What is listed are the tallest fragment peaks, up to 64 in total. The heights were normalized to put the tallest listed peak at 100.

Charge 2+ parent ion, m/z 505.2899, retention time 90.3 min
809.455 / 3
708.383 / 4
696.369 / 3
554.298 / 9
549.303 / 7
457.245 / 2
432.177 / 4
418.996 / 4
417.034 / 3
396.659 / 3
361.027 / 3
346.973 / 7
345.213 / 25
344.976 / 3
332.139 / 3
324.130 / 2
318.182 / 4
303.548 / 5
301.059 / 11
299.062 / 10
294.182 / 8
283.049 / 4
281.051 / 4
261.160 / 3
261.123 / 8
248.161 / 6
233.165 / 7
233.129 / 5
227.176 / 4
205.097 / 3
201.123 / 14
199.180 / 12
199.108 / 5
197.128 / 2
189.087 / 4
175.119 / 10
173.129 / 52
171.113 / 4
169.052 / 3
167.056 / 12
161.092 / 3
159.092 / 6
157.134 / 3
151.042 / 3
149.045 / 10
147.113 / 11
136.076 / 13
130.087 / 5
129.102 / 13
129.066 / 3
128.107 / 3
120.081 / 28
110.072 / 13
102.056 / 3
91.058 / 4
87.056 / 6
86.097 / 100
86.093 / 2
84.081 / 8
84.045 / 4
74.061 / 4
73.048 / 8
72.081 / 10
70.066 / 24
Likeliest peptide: SILFGFPTK
Conf.: 0.99
Close rivals: none in contention
Modifications: none | Chemical formula: C50H76N10O12 | Share of listed intensity explained: 60% | Bonds covered: 6 of 8 | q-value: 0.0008
Fragment matches: [(147.113, "y1 +K"), (248.161, "y2 +T"), (345.213, "y3 +P"), (549.303, "y5 +GF"), (696.369, "y6 +F"), (809.455, "y7 +L"), (201.123, "b2 +SI"), (129.102, "y1-18"), (130.087, "y1-17"), (173.129, "a2"), (171.113, "int(PT-28)"), (199.108, "int(PT)"), (199.180, "int(IL-28)"), (205.097, "int(FG)"), (227.176, "int(IL)"), (233.165, "int(LF-28)"), (261.160, "int(LF)"), (318.182, "int(LFG)"), (70.066, "immonium P"), (74.061, "immonium T"), (84.081, "immonium K-17"), (86.097, "immonium L/I"), (120.081, "immonium F")]

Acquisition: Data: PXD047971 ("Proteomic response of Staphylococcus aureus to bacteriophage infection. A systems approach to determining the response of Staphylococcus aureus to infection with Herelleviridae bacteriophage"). Organism(s): Staphylococcus aureus. Sample details: strain: SA191REV (sequence type 239); material: cells; medium: LB. The peptides come from proteins digested with trypsin. Analysis was carried out on Q Exactive HF.